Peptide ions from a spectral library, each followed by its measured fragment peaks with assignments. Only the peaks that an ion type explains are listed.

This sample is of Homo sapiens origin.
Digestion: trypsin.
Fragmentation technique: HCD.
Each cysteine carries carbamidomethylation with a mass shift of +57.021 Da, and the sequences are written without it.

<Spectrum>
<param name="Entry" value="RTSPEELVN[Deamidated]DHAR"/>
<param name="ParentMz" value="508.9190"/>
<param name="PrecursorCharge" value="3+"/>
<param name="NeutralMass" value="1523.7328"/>
<peakList>
<ion x="102.055" abundance="22" label="imm(E)"/>
<ion x="110.071" abundance="9" label="imm(H)"/>
<ion x="112.087" abundance="4" label="imm(R-NH3)"/>
<ion x="158.092" abundance="4" label="y1-NH3"/>
<ion x="175.119" abundance="30" label="y1"/>
<ion x="192.111" abundance="6" label="y3++"/>
<ion x="221.624" abundance="4" label="b4++"/>
<ion x="246.156" abundance="8" label="y2"/>
<ion x="249.624" abundance="5" label="y4++"/>
<ion x="286.146" abundance="4" label="b5++"/>
<ion x="307.137" abundance="10" label="y5++"/>
<ion x="345.187" abundance="23" label="b3"/>
<ion x="350.666" abundance="5" label="b6++"/>
<ion x="356.671" abundance="11" label="y6++"/>
<ion x="383.214" abundance="43" label="y3"/>
<ion x="413.216" abundance="5" label="y7++"/>
<ion x="498.240" abundance="26" label="y4"/>
<ion x="502.914" abundance="3" label="precursor-H2O+++"/>
<ion x="543.288" abundance="7" label="a5"/>
<ion x="571.282" abundance="38" label="b5"/>
<ion x="595.257" abundance="4" label="y5-H2O"/>
<ion x="596.241" abundance="4" label="y5-NH3"/>
<ion x="613.267" abundance="70" label="y5"/>
<ion x="672.328" abundance="16" label="a6"/>
<ion x="682.312" abundance="4" label="b6-H2O"/>
<ion x="694.324" abundance="4" label="y6-H2O"/>
<ion x="700.324" abundance="100" label="b6"/>
<ion x="712.335" abundance="46" label="y6"/>
<ion x="785.411" abundance="10" label="a7"/>
<ion x="813.408" abundance="35" label="b7"/>
<ion x="825.422" abundance="13" label="y7"/>
</peakList>
</Spectrum>
Reliability: 99%

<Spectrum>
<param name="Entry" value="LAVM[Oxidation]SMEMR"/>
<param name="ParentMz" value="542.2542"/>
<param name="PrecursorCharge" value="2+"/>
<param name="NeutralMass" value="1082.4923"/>
<peakList>
<ion x="157.134" abundance="39" label="a2"/>
<ion x="158.092" abundance="4" label="y1-NH3"/>
<ion x="175.119" abundance="38" label="y1"/>
<ion x="185.129" abundance="69" label="b2"/>
<ion x="284.195" abundance="17" label="b3"/>
<ion x="306.159" abundance="28" label="y2"/>
<ion x="391.650" abundance="4" label="y6-H2O++"/>
<ion x="400.659" abundance="13" label="y6++"/>
<ion x="418.192" abundance="7" label="y7-CH4SO++"/>
<ion x="435.201" abundance="13" label="y3"/>
<ion x="450.192" abundance="18" label="y7++"/>
<ion x="566.243" abundance="17" label="y4"/>
<ion x="635.260" abundance="4" label="y5-H2O"/>
<ion x="653.274" abundance="100" label="y5"/>
<ion x="736.311" abundance="60" label="y6-CH4SO"/>
<ion x="782.304" abundance="4" label="y6-H2O"/>
<ion x="800.308" abundance="72" label="y6"/>
<ion x="835.374" abundance="39" label="y7-CH4SO"/>
<ion x="899.380" abundance="27" label="y7"/>
<ion x="906.420" abundance="18" label="y8-CH4SO"/>
<ion x="970.425" abundance="20" label="y8"/>
</peakList>
</Spectrum>
Reliability: 99%

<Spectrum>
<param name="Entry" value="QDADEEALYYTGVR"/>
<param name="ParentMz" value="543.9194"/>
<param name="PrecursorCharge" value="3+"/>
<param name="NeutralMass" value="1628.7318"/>
<peakList>
<ion x="101.071" abundance="4" label="a1"/>
<ion x="102.055" abundance="13" label="imm(E)"/>
<ion x="136.076" abundance="100" label="imm(Y)"/>
<ion x="158.092" abundance="5" label="y1-NH3"/>
<ion x="159.077" abundance="3" label="internal-TG"/>
<ion x="175.119" abundance="21" label="y1"/>
<ion x="185.128" abundance="5" label="internal-AL"/>
<ion x="187.072" abundance="4" label="internal-DA"/>
<ion x="227.066" abundance="3" label="b2-NH3"/>
<ion x="241.080" abundance="4" label="internal-EE-H2O"/>
<ion x="244.091" abundance="5" label="b2"/>
<ion x="245.076" abundance="11" label="internal-DE"/>
<ion x="258.144" abundance="4" label="internal-TGV"/>
<ion x="259.091" abundance="5" label="internal-EE"/>
<ion x="265.116" abundance="4" label="internal-YT"/>
<ion x="298.104" abundance="4" label="b3-NH3"/>
<ion x="314.182" abundance="5" label="y3-NH3"/>
<ion x="315.128" abundance="4" label="b3"/>
<ion x="331.208" abundance="13" label="y3"/>
<ion x="374.117" abundance="4" label="internal-DEE"/>
<ion x="412.143" abundance="5" label="b4-H2O"/>
<ion x="413.127" abundance="5" label="b4-NH3"/>
<ion x="415.236" abundance="3" label="y4-NH3"/>
<ion x="432.257" abundance="33" label="y4"/>
<ion x="542.172" abundance="4" label="b5-NH3"/>
<ion x="559.194" abundance="4" label="b5"/>
<ion x="577.306" abundance="5" label="y5-H2O"/>
<ion x="578.299" abundance="4" label="y5-NH3"/>
<ion x="595.320" abundance="50" label="y5"/>
<ion x="670.230" abundance="7" label="b6-H2O"/>
<ion x="671.220" abundance="4" label="b6-NH3"/>
<ion x="688.233" abundance="5" label="b6"/>
<ion x="758.383" abundance="43" label="y6"/>
<ion x="759.272" abundance="5" label="b7"/>
<ion x="871.468" abundance="8" label="y7"/>
</peakList>
</Spectrum>
Reliability: 99%

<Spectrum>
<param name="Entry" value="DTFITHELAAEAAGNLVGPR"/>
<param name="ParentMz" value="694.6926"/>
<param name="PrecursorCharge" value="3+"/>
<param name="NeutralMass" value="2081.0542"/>
<peakList>
<ion x="143.081" abundance="13" label="internal-AA"/>
<ion x="173.092" abundance="12" label="internal-AE-CO"/>
<ion x="175.119" abundance="14" label="y1"/>
<ion x="189.087" abundance="19" label="a2"/>
<ion x="201.087" abundance="21" label="internal-AE"/>
<ion x="217.082" abundance="18" label="b2"/>
<ion x="239.114" abundance="9" label="internal-TH"/>
<ion x="243.109" abundance="10" label="internal-AGN"/>
<ion x="255.145" abundance="11" label="y2-NH3"/>
<ion x="267.109" abundance="8" label="internal-HE"/>
<ion x="272.124" abundance="9" label="internal-AAE"/>
<ion x="272.172" abundance="8" label="y2"/>
<ion x="285.156" abundance="8" label="internal-GNL"/>
<ion x="312.167" abundance="23" label="y3-NH3"/>
<ion x="329.193" abundance="47" label="y3"/>
<ion x="346.140" abundance="17" label="b3-H2O"/>
<ion x="364.151" abundance="9" label="b3"/>
<ion x="368.156" abundance="12" label="internal-THE"/>
<ion x="428.261" abundance="43" label="y4"/>
<ion x="481.240" abundance="12" label="internal-ITHE"/>
<ion x="514.756" abundance="8" label="b9++"/>
<ion x="541.346" abundance="16" label="y5"/>
<ion x="655.389" abundance="21" label="y6"/>
<ion x="697.331" abundance="7" label="b6-H2O"/>
<ion x="712.410" abundance="100" label="y7"/>
<ion x="715.341" abundance="11" label="b6"/>
<ion x="783.448" abundance="73" label="y8"/>
<ion x="844.384" abundance="43" label="b7"/>
<ion x="854.484" abundance="51" label="y9"/>
<ion x="957.468" abundance="35" label="b8"/>
<ion x="983.529" abundance="19" label="y10"/>
<ion x="1028.506" abundance="46" label="b9"/>
<ion x="1054.567" abundance="10" label="y11"/>
<ion x="1099.542" abundance="30" label="b10"/>
<ion x="1125.602" abundance="7" label="y12"/>
<ion x="1228.585" abundance="17" label="b11"/>
</peakList>
</Spectrum>
Reliability: 99%